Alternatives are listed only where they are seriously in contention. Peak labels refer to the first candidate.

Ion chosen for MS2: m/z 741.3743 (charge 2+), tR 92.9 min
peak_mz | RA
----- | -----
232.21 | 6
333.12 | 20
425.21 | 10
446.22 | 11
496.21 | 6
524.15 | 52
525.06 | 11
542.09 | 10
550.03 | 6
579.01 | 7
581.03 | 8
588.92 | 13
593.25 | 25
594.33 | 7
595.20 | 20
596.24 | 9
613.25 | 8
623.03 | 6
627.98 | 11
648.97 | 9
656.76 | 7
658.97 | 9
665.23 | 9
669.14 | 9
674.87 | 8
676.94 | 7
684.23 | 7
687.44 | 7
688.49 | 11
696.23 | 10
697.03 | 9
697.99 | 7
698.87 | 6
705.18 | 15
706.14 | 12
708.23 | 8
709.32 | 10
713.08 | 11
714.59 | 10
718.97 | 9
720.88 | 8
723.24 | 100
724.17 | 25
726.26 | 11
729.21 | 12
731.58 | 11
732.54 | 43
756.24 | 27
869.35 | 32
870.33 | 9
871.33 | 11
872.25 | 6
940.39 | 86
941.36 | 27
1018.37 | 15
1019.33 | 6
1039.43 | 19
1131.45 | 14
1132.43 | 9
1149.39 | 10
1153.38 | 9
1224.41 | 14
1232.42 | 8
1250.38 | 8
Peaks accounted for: y2 at 232.21 | y3 at 333.12 | y4 at 446.22 | b5-H2O at 524.15 | b5 at 542.09 | y5 at 593.25 | y5 M+1 at 594.33 | b6-H2O at 595.20 | b6-H2O M+1 at 596.24 | b6 at 613.25 | y12++ at 676.94 | b7-H2O at 708.23 | b7-NH3 at 709.32 | b7 at 726.26 | parent-H2O++ at 732.54 | y6 at 756.24 | y7 at 869.35 | y7 M+1 at 870.33 | b8-H2O at 871.33 | y8 at 940.39 | y8 M+1 at 941.36 | b9-H2O at 1018.37 | y9 at 1039.43 | b10-H2O at 1131.45 | b10 at 1149.39 | y10 at 1153.38 | y11 at 1224.41 | b11-H2O at 1232.42 | b11 at 1250.38
ID: EQANVALM(diox)FLTGR (fairly high, 90%)
Modifications: dioxidation on M8 | Molecular formula: C63H104N18O21S | Theoretical neutral mass: 1480.7344 Da | Protein: Aerobic respiration control protein ArcA (arcA, P0A9Q3) | Observed mass: 1480.734 Da

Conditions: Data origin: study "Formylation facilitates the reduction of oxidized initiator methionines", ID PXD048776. Species of origin: Escherichia coli. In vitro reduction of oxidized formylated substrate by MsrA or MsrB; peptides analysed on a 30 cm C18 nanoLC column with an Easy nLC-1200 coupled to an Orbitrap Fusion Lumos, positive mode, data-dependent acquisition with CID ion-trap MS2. Recorded for this sample: method: C18 nanoLC, Orbitrap Fusion Lumos, positive mode, DDA CID. Protease used: trypsin. Fragmented using CID. Fragment masses are of low resolution, good to about 0.5 m/z.